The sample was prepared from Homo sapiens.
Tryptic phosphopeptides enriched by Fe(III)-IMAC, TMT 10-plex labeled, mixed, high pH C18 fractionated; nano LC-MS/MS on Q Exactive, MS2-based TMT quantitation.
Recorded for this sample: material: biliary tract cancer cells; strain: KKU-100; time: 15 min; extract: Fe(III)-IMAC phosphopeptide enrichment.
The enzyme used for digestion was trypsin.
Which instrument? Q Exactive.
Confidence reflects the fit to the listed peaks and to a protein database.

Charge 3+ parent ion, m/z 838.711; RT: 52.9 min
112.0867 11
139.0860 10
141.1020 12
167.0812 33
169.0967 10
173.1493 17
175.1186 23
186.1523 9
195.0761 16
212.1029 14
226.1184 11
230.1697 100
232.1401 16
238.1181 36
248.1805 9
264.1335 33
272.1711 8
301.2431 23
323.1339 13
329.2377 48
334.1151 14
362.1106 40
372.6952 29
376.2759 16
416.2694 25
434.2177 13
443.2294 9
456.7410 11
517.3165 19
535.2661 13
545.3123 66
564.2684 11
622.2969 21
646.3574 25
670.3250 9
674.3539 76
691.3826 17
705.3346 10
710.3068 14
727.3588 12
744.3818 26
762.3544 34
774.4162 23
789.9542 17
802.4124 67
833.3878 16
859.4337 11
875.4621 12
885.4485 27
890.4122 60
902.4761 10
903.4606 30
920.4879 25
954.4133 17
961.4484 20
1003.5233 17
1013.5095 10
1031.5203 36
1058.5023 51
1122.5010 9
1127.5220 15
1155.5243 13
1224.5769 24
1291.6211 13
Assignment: [+229.1629]-VSEEQTQPPS[+79.9663]PAGAGM[+15.9949]STAMGR - 99%
Modifications: a TMT 6/10/11-plex tag on the N-terminus, phosphorylation on S10 and oxidation on M16
Backbone bonds with an ion: 14 of 21
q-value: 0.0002
Species: Homo sapiens
Fragment assignments:
112.09 → immonium R-NH3
175.12 → y1
226.12 → internal PAG
230.17 → cleaved tag
232.14 → y2
301.24 → a1
329.24 → b1
362.11 → internal PPS[+79.9663]
416.27 → b2
434.22 → y4
517.32 → a3
535.27 → y5
545.31 → b3
622.30 → y6
646.36 → a4
674.35 → b4
705.33 → y7-CH4SO
762.35 → y8-CH4SO
774.42 → a5
802.41 → b5
833.39 → y9-CH4SO
875.46 → a6
885.45 → b6-H2O
890.41 → y10-CH4SO
903.46 → b6
954.41 → y10
961.45 → y11-CH4SO
1003.52 → a7
1013.51 → b7-H2O
1031.52 → b7
1058.50 → y12-CH4SO
1122.50 → y12